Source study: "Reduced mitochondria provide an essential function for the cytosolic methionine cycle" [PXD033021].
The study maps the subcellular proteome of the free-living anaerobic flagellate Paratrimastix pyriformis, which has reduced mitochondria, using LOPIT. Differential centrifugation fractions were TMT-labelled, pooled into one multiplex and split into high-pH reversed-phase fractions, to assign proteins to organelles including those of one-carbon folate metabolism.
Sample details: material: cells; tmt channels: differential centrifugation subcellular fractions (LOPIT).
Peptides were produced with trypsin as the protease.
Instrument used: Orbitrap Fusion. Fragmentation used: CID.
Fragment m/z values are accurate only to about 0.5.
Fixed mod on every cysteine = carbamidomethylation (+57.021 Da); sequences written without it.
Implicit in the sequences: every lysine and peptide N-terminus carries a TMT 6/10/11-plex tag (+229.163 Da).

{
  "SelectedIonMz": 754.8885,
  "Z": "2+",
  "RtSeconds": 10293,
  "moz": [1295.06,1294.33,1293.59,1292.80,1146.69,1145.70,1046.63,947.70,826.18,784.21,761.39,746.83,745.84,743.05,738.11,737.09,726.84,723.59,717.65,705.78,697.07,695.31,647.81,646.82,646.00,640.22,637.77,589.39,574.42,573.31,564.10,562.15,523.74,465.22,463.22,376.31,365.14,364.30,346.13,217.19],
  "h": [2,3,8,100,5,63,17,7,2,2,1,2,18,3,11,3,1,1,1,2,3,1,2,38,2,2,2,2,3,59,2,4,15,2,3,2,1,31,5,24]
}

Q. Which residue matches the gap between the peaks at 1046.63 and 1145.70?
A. That is a gap of 99.07, so it matches valine (V) (residue mass 99.07).

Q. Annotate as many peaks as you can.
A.
217.19,y2
346.13,y3-H2O
364.30,y3
365.14,y3 13C
463.22,y4
589.39,b3
745.84,p-H2O++
947.70,b6
1046.63,b7
1145.70,b8
1146.69,b8 13C
1292.80,b9

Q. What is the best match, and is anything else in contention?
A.
- MEVGDWVVFPT	99%